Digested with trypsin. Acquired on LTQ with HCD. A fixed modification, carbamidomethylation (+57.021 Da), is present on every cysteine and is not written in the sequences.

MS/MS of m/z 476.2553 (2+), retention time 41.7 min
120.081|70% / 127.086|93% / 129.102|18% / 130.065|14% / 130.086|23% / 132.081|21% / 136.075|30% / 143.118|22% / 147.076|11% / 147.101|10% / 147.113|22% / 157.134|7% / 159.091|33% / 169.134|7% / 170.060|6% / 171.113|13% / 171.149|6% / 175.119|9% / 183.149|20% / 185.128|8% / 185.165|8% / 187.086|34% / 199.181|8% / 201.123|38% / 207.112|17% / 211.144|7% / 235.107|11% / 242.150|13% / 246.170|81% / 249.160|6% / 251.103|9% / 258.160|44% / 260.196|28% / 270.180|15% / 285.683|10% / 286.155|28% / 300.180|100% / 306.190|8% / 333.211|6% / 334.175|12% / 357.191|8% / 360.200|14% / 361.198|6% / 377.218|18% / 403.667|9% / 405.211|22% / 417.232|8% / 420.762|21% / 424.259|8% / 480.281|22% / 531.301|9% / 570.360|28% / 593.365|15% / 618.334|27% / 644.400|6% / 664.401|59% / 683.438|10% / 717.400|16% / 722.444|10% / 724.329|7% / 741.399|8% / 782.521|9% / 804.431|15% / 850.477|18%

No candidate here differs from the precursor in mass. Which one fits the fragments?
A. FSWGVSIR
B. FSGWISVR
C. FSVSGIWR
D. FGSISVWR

C
The matched b and y ions number 4 for A, 4 for B, 8 for C and 4 for D.

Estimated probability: 99%
Fragment annotation: 175.119: y1; 361.198: y2; 531.301: y4; 618.334: y5; 717.400: y6; 804.431: y7; 235.107: b2; 334.175: b3; 207.112: a2; 120.081: imm. F; 159.091: imm. W
Looks chimeric with: VWAIGYIK (2+, m/z 475.28): 147.113: y1; 260.196: y2; 286.155: b2; 357.191: b3; 480.281: y4; 593.365: y5; 664.401: y6; 850.477: y7